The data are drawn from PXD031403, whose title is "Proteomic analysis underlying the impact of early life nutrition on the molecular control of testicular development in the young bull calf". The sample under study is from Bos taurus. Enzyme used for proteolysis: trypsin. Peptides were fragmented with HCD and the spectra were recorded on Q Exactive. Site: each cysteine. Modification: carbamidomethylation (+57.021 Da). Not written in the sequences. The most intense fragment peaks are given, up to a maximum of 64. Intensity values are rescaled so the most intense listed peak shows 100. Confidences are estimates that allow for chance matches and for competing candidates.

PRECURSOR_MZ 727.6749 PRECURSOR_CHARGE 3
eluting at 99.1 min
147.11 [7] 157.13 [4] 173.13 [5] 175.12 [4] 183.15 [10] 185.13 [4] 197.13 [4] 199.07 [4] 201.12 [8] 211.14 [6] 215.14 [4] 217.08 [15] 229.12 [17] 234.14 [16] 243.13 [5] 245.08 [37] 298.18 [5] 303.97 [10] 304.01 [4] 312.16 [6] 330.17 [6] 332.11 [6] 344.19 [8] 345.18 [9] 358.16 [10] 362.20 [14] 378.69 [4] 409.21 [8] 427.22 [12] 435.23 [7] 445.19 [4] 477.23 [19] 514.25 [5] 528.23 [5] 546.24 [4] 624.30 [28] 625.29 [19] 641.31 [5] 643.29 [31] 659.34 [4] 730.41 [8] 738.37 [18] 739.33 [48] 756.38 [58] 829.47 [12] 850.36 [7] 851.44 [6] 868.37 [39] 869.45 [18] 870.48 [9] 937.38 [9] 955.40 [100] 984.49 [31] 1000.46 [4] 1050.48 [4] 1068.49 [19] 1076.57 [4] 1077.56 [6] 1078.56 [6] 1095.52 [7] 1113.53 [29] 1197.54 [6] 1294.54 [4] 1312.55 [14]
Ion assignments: 147.11 (y1 +K), 234.14 (y2 +S), 362.20 (y3 +Q), 477.23 (y4 +D), 624.30 (y5 +F), 739.33 (y6 +D), 868.37 (y7 +E), 955.40 (y8 +S), 1068.49 (y9 +L), 1197.54 (y10 +E), 1312.55 (y11 +D), 211.14 (b2 +PL), 298.18 (b3 +S), 427.22 (b4 +E), 514.25 (b5 +S), 643.29 (b6 +E), 756.38 (b7 +L), 984.49 (b9 +ID), 1113.53 (b10 +E), 344.19 (y3-H2O), 345.18 (y3-NH3), 850.36 (y7-H2O), 937.38 (y8-H2O), 1050.48 (y9-H2O), 1294.54 (y11-H2O), 409.21 (b4-H2O), 625.29 (b6-H2O), 738.37 (b7-H2O), 1095.52 (b10-H2O), 183.15 (a2), 173.13 (int LS-CO), 199.07 (int SE-H2O), 201.12 (int LS), 215.14 (int EL-CO), 217.08 (int SE), 229.12 (int ID), 243.13 (int EL), 245.08 (int DE), 312.16 (int LSE-H2O), 330.17 (int LSE), 332.11 (int SED), 358.16 (int IDE), 445.19 (int DELS)
Possible sequences:
#1 PLSESELIDELSEDFDQSK [99%]
Chemical formula: C93H145N21O39 | Theoretical neutral mass: 2180.0009 Da | Cleavages seen: 17 of 18 | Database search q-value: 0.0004 | Precursor neutral mass: 2180.003 Da | Order not fixed by the main ion series: P1-L2